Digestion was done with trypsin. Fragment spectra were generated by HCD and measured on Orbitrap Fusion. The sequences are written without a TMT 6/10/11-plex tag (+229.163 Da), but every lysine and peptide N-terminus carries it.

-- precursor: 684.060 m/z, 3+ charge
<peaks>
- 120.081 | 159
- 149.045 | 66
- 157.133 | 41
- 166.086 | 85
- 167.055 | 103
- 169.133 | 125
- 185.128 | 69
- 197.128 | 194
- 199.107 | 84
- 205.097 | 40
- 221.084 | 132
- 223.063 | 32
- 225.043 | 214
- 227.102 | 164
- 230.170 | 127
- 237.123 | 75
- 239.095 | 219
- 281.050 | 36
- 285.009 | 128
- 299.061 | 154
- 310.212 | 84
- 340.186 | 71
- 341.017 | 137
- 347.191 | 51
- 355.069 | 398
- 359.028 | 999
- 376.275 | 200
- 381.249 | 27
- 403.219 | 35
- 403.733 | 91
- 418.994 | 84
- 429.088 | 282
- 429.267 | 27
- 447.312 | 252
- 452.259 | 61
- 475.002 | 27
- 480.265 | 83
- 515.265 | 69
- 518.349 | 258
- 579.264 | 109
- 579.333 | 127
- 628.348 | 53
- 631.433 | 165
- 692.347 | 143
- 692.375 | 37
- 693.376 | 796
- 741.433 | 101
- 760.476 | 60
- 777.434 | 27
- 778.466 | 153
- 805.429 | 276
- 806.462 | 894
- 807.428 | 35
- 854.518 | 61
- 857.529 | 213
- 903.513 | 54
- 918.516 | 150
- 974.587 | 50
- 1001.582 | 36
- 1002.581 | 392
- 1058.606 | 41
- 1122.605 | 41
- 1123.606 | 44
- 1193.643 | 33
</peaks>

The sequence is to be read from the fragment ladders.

The neutral mass is 2049.158 Da for the 3+ precursor at m/z 684.060.

y series from the C-terminal end, starting value H2O + H+ (19.018):
y1 376.275: +357.257 = K(+229.16)
y2 447.312: +71.037 = A
y3 518.349: +71.037 = A
y4 631.433: +113.084 = L/I
y5 760.476: +129.043 = E
y6 857.529: +97.053 = P
Difference between MH+ and the last y ion: 1192.64 = a gap, not read here

We read the b series from the N-terminus, starting from a proton (1.007):
b? 579.264: +578.257 = a gap, not read here
b? 692.347: +113.083 = L/I
b? 805.429: +113.082 = L/I
b? 918.516: +113.087 = L/I
b? 1122.605: +204.089 = perhaps F + G (order unknown)
b? 1193.643: +71.038 = A

What the steps support is (578.257 Da)LLL(204.089 Da)APELAAK; they leave the rest open. Leu and Ile weigh the same, so both are written L.

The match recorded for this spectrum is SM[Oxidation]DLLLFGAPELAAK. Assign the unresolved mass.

- [TMT6plex]-SM[Oxidation]D: calculated 578.257, observed 578.257
- FG: calculated 204.090, observed 204.089
Its calculated mass is 2049.159 Da, and the precursor gives 2049.158.

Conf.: 99%
Interpreted peaks: 120.081 -> Imm-F, 230.170 -> intact tag, 340.186 -> int PEL, 376.275 -> y1, 429.267 -> y6^2, 447.312 -> y2, 515.265 -> b3-64, 518.349 -> y3, 579.264 -> b3, 628.348 -> b4-64, 631.433 -> y4, 692.347 -> b4, 741.433 -> b5-64, 760.476 -> y5, 777.434 -> a5, 805.429 -> b5, 854.518 -> b6-64, 857.529 -> y6, 918.516 -> b6, 1001.582 -> b7-64, 1058.606 -> b8-64, 1122.605 -> b8, 1123.606 -> b8 isotope, 1193.643 -> b9